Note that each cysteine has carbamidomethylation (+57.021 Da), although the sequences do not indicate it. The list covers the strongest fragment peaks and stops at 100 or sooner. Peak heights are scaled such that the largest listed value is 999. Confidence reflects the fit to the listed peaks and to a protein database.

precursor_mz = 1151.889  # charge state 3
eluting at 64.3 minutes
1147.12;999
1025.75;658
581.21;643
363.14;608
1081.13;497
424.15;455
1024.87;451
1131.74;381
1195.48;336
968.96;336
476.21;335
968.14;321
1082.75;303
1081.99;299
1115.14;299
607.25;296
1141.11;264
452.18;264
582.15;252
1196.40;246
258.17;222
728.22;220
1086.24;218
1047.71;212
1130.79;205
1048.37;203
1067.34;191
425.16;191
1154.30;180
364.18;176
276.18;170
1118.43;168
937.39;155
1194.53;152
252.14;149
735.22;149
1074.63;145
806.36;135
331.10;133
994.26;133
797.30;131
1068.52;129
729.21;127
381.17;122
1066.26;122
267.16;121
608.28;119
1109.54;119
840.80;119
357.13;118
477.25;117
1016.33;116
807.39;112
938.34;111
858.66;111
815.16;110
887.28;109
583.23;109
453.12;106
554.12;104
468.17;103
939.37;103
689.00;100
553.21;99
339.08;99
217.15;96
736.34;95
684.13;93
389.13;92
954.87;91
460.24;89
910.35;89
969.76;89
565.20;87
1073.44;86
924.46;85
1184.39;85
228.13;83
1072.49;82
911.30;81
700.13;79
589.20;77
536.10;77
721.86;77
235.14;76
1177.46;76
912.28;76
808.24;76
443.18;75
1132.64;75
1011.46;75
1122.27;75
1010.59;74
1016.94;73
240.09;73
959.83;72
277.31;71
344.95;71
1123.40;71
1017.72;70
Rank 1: ISNHEFSICMRPNQGYLIVQEMAQMLSEK
How sure: near certain
Mods: only the fixed ones | Theoretical neutral mass: 3452.6349 Da | Matched intensity: 38% | Bond coverage: 14 of 28 | Precursor neutral mass: 3452.645 Da
Fragment annotation: 276.18 -> y2 +EK | 363.14 -> y3 +S | 476.21 -> y4 +L | 607.25 -> y5 +M | 735.22 -> y6 +Q | 806.36 -> y7 +A | 937.39 -> y8 +M | 1194.53 -> y10 +QE | 452.18 -> b4 | 581.21 -> b5 +E | 728.22 -> b6 +F | 968.14 -> b16++ | 1024.87 -> b17++ +L | 1081.13 -> b18++ +I | 1130.79 -> b19++ +V | 589.20 -> y5-H2O | 1177.46 -> y10-NH3 | 797.30 -> b7-H2O | 910.35 -> b8-H2O | 424.15 -> a4 | 553.21 -> a5 | 364.18 -> y3 M+1 | 453.12 -> b4 M+1 | 477.25 -> y4 M+1 | 582.15 -> b5 M+1 | 608.28 -> y5 M+1 | 729.21 -> b6 M+1 | 938.34 -> y8 M+1

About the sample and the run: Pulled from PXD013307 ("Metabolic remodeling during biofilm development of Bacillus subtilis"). Source organism: Bacillus subtilis subsp. subtilis NCIB 3610 = ATCC 6051 = DSM 10. Conditions of this sample: strain: NCIB 3610; material: pellicle biofilm cells; time: 28 h. Protease used: trypsin. Fragmentation = HCD. Fragment tolerance: 0.5 m/z.